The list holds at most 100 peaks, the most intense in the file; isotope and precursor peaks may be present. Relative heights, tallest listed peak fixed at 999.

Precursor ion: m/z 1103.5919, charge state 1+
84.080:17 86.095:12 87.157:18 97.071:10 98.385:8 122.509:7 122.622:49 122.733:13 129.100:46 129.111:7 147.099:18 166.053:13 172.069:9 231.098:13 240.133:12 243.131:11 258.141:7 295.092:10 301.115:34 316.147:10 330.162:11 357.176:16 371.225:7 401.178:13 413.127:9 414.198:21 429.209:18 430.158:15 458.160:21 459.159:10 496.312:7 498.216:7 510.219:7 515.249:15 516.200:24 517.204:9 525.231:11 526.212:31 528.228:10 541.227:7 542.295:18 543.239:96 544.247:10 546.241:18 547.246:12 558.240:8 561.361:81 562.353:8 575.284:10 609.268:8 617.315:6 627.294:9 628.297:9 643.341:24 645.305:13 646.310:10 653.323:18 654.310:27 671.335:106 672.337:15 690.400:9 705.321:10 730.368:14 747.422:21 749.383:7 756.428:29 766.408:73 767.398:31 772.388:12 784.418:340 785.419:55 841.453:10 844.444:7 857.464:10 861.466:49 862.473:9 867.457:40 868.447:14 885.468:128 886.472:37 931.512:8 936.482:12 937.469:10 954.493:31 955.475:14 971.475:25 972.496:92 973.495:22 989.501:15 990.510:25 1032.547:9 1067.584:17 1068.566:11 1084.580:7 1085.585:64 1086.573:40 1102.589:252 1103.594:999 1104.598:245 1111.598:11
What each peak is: y5 (561.361); y6 +E (690.400); y7 +G (747.422); y8 +N (861.466); y9 +E (990.510); b2 +IE (243.131); b3 +N (357.176); b4 +G (414.198); b5 +E (543.239); b6 +K (671.335); b7 +I (784.418); b8 +T (885.468); b9 +S (972.496); y8-NH3 (844.444); b5-H2O (525.231); b5-NH3 (526.212); b6-H2O (653.323); b6-NH3 (654.310); b7-H2O (766.408); b7-NH3 (767.398); b8-H2O (867.457); b8-NH3 (868.447); b9-H2O (954.493); b9-NH3 (955.475); a6 (643.341); a7 (756.428); precursor-H2O (1085.585); precursor-NH3 (1086.573); precursor (1103.594); ENG internal (301.115); EKI internal (371.225); NGEK internal (429.209); ENGE internal (430.158); imm. K-NH3 (84.080); imm. L/I (86.095); b5 isotope (544.247); b6 isotope (672.337); b7 isotope (785.419); y8 isotope (862.473); b8 isotope (886.472); b9 isotope (973.495); precursor isotope (1104.598)
Plausible peptides:
#1 IENGEKITSL	99%
PTMs: none | Elemental formula: C47H82N12O18 | Monoisotopic mass: 1102.5870 Da | Intensity explained: 75% | Bonds covered: 9 of 9 | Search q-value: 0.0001 | Source protein: Nuclear pore glycoprotein p62 (NUP62, P37198) | Measured neutral mass: 1102.585 Da | Residues the ladder does not order: none

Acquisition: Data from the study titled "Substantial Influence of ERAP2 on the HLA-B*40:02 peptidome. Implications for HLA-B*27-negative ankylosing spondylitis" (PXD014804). Derived from Homo sapiens. HLA class I peptides immunopurified from 1x10^9 cells with W6/32 antibody, eluted with 1% TFA, 5 kDa filtered; Reprosil C18-Aqua capillary column, 180 min 7-40% acetonitrile gradient, Q Exactive Plus data-dependent MS/MS. Conditions of this sample: strain: HMy2.C1R transfected with HLA-B*40:02; material: B lymphoblastoid cells; extract: HLA class I-bound peptides (W6/32 immunoaffinity, acid elution). Note that the peptides were measured with no protease digestion. Fragmented using HCD.